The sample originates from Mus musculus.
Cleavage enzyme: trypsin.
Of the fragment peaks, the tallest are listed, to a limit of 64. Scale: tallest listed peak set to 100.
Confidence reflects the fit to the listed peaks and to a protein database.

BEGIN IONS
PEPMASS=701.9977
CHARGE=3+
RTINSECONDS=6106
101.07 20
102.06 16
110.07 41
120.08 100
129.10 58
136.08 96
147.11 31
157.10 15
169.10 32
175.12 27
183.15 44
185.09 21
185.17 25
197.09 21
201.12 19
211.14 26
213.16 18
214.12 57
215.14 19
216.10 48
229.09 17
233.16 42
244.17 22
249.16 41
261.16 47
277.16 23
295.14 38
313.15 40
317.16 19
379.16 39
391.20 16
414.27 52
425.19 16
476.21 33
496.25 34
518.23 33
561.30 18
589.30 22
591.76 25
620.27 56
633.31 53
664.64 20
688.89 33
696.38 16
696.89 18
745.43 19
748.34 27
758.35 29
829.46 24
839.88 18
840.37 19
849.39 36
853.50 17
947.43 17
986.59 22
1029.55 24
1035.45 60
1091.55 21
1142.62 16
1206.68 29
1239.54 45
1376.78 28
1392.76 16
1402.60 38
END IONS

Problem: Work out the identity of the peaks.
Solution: Q immonium = 101.07, E immonium = 102.06, H immonium = 110.07, F immonium = 120.08, Y immonium = 136.08, int PS-CO = 157.10, y1 = 175.12, a2 = 183.15, int PS = 185.09, b2 = 211.14, int SQ = 216.10, int YI-CO = 249.16, int YI = 277.16, int PSQ-H2O = 295.14, int PSQ = 313.15, y5^2+ = 317.16, int SQY = 379.16, y7^2+ = 425.19, int PSQY = 476.21, y4 = 496.25, y9^2+ = 518.23, a5 = 561.30, b5 = 589.30, y10^2+ = 591.76, y11^2+ = 620.27, y5 = 633.31, y6 = 748.34, y13^2+ = 758.35, y14^2+ = 839.88, y7 = 849.39, y16^2+ = 947.43, y9 = 1035.45, y11 = 1239.54, y12 = 1402.60

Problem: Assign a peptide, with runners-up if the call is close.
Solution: LPSQYIYGFGETDHSSFR
Confidence in the match: almost certain
Could also be: none

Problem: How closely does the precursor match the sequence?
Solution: Against the calculated m/z of 701.9972, the error is +0.7 ppm.

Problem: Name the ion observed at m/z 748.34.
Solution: m/z 748.34 is labelled y6, which refers to the last 6 residues (DHSSFR), charge 1+.